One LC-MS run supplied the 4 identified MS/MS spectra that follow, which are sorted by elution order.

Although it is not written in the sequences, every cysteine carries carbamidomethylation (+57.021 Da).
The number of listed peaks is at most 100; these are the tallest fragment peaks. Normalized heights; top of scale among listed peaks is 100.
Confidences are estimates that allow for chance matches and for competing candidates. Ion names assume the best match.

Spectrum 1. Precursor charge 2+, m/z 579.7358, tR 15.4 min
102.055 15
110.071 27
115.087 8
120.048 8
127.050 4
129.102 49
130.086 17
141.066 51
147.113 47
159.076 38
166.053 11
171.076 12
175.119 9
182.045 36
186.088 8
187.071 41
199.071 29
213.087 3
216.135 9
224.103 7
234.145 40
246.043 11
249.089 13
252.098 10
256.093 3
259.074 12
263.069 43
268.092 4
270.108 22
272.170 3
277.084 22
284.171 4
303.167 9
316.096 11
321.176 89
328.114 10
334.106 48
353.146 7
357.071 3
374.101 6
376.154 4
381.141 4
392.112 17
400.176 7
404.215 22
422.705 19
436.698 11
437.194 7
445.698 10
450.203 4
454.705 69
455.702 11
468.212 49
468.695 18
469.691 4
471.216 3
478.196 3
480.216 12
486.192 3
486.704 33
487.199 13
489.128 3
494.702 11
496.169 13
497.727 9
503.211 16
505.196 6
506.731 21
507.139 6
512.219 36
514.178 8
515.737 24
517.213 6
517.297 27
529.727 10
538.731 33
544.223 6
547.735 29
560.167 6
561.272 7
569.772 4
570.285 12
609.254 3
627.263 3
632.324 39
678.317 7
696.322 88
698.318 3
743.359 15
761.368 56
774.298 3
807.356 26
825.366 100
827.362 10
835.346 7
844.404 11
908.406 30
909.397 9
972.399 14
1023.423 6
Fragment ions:
102.055 → E immonium
129.102 → y1-H2O
130.086 → y1-NH3
147.113 → y1
159.076 → a2
187.071 → b2
216.135 → y2-H2O
234.145 → y2
270.108 → b3-CH4SO
303.167 → y3-H2O
316.096 → b3-H2O
321.176 → y3
334.106 → b3
374.101 → int(DM[+15.9949]E-H2O)
376.154 → int(DLM[+15.9949])
392.112 → int(DM[+15.9949]E)
404.215 → y4-CH4SO
450.203 → y4-H2O
454.705 → y8-CH4SO++
468.212 → y4
486.704 → y8++
505.196 → int(M[+15.9949]EDL)
507.139 → int(DM[+15.9949]ED)
514.178 → b5-CH4SO
517.297 → y5-CH4SO
547.735 → p-CH4SO++
560.167 → b5-H2O
627.263 → b6-CH4SO
632.324 → y6-CH4SO
678.317 → y6-H2O
696.322 → y6
761.368 → y7-CH4SO
774.298 → b7-CH4SO
807.356 → y7-H2O
825.366 → y7
908.406 → y8-CH4SO
972.399 → y8
1023.423 → y9-CH4SO
Proposed peptides:
#1 ADM[+15.9949]EDLM[+15.9949]SSK (99%)
Elemental formula: C44H75N11O21S2
Error: -0.9 ppm
Bond coverage: 7 of 9
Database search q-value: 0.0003
Source protein: Myosin-10 (Myh10, Q61879)
Order not shown by the fragments: A1-D2, D5-L6

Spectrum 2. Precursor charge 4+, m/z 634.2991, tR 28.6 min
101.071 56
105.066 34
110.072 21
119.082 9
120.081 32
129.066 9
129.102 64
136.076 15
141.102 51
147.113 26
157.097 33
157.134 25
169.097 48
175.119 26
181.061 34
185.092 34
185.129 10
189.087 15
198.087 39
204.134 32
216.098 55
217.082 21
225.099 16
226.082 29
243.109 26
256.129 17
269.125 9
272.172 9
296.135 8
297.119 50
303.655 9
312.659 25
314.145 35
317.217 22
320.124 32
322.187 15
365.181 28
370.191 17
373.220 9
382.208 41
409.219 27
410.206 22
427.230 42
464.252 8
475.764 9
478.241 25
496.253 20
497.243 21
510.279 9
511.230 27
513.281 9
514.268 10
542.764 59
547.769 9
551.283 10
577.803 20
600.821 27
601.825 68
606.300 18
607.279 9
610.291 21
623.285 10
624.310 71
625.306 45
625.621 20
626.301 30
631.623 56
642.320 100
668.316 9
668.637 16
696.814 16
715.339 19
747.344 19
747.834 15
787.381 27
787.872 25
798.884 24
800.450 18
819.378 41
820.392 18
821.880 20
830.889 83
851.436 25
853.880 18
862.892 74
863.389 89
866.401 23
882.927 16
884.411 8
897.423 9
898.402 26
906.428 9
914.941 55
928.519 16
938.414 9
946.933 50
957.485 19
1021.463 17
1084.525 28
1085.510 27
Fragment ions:
101.071 → a1
110.072 → H immonium
120.081 → F immonium
129.102 → y1-H2O
147.113 → y1
198.087 → int(ASG-H2O)
204.134 → y2
216.098 → int(ASG)
225.099 → b2-H2O
226.082 → b2-NH3
243.109 → b2
256.129 → int(PAS)
296.135 → b3-H2O
297.119 → b3-NH3
314.145 → b3
317.217 → y3
409.219 → b4-H2O
410.206 → b4-NH3
427.230 → b4
464.252 → y4
496.253 → b5-H2O
497.243 → b5-NH3
514.268 → b5
551.283 → y5
623.285 → y11++
624.310 → b6-H2O
631.623 → y18+++
642.320 → b6
696.814 → y12++
747.344 → y13++
819.378 → y15++
830.889 → y16-CH4SO++
853.880 → y16-H2O++
862.892 → y16++
863.389 → y16++ isotope
866.401 → y8-H2O
884.411 → y8
898.402 → y17++
938.414 → y18-NH3++
946.933 → y18++
957.485 → y9-CH4SO
1021.463 → y9
Proposed peptides:
#1 QNAISQPASGSTFSHHSM[+15.9949]VSM[+15.9949]LGK (99%)
Elemental formula: C105H168N32O37S2
Error: -0.7 ppm
Bond coverage: 18 of 23
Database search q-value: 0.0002
Order not shown by the fragments: Q1-N2, G10-S11, S14-H15, S17-V19

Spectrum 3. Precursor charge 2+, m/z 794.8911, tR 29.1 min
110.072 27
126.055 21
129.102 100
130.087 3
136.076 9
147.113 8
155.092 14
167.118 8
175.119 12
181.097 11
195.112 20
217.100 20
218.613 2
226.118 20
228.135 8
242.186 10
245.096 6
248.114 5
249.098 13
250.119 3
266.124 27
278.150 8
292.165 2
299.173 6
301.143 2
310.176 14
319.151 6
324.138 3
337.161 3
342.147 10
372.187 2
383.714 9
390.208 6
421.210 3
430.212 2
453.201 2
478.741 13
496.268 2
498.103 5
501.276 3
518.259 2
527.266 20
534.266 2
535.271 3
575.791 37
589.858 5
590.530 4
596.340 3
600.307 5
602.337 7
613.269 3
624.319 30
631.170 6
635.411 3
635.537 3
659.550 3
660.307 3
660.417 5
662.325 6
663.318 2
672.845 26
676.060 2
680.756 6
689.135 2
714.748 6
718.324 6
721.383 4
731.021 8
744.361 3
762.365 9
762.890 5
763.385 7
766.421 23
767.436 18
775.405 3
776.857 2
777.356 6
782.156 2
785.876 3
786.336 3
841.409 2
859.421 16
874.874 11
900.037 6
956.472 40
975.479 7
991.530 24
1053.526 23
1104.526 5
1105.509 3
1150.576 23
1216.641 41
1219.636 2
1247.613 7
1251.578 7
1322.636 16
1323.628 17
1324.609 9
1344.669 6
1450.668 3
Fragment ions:
129.102 → y1-H2O
130.087 → y1-NH3
136.076 → Y immonium
147.113 → y1
181.097 → b2-CH4SO
217.100 → a2
245.096 → b2
278.150 → b3-CH4SO
292.165 → y2-H2O
310.176 → y2
324.138 → b3-H2O
342.147 → b3
421.210 → y3-H2O
430.212 → y7++
453.201 → int(PPEE)
478.741 → y8++
518.259 → y9-H2O++
527.266 → y9++
575.791 → y10++
624.319 → y11++
672.845 → y12++
744.361 → y6-H2O
762.365 → y6
762.890 → p-CH4SO++
763.385 → p-CH4SO++ isotope
785.876 → p-H2O++
841.409 → y7-H2O
859.421 → y7
956.472 → y8
1053.526 → y9
1344.669 → y12
Proposed peptides:
#1 M[+15.9949]PPPPPPPPPEEYK (99%)
Elemental formula: C75H109N15O21S
Error: +2.1 ppm
Bond coverage: 9 of 13
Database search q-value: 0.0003
Source protein: IQ motif and SEC7 domain-containing protein 2 (Iqsec2, Q5DU25)
Order not shown by the fragments: M1-P2, P9-E12
Likely also present: HQAFEAELSANQSR/2 at m/z 794.38, with y1 175.119, b2 266.124, b3 337.161, y3 390.208, b5 613.269, y6 662.325, y7 775.405, y9 975.479, y10 1104.526, y12 1322.636

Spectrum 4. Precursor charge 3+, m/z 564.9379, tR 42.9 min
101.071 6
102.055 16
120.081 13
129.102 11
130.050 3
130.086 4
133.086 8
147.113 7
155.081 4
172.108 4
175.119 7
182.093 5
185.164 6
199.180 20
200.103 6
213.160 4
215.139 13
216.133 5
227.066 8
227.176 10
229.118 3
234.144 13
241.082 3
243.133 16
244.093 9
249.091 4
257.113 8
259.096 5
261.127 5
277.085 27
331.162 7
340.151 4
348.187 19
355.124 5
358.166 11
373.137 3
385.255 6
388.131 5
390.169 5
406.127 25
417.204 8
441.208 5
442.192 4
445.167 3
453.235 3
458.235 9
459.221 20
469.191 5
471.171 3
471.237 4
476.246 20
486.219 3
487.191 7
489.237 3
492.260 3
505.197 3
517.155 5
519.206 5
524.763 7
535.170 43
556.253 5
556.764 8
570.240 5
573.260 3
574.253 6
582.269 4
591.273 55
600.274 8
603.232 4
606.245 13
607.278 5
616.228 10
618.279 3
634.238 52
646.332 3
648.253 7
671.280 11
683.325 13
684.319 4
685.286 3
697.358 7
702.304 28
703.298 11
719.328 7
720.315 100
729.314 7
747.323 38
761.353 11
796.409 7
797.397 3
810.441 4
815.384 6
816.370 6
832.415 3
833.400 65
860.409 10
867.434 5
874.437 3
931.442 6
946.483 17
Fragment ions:
101.071 → Q immonium
102.055 → E immonium
129.102 → y1-H2O
130.086 → y1-NH3
147.113 → y1
185.164 → int(VL-CO)
199.180 → int(LL-CO)
213.160 → int(VL)
215.139 → int(LE-CO)
216.133 → y2-H2O
227.176 → int(LL)
229.118 → int(EV)
234.144 → y2
243.133 → int(LE)
244.093 → int(DQ)
249.091 → a2
277.085 → b2
331.162 → y3-NH3
348.187 → y3
355.124 → int(EDQ-H2O)
373.137 → int(EDQ)
388.131 → int(EEE)
406.127 → b3
417.204 → y7++
445.167 → int(DQNS)
458.235 → y4-H2O
459.221 → y4-NH3
471.171 → b4-CH4SO
476.246 → y4
486.219 → int(LEDQ)
517.155 → b4-H2O
535.170 → b4
570.240 → b5-CH4SO
573.260 → y5-H2O
591.273 → y5
606.245 → a5
616.228 → b5-H2O
634.238 → b5
683.325 → b6-CH4SO
702.304 → y6-H2O
719.328 → a6
720.315 → y6
729.314 → b6-H2O
747.323 → b6
796.409 → b7-CH4SO
815.384 → y7-H2O
816.370 → y7-NH3
832.415 → a7
833.400 → y7
860.409 → b7
946.483 → y8
Proposed peptides:
#1 M[+15.9949]EEEVLLLEDQNSK (99%)
Elemental formula: C70H117N17O29S
Error: -0.3 ppm
Bond coverage: 12 of 13
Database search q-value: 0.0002
Source protein: Myosin-10 (Myh10, Q61879)
Order not shown by the fragments: M1-E2

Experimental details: Sample species: Mus musculus. The digest was prepared with trypsin. Spectrometer: Q Exactive HF.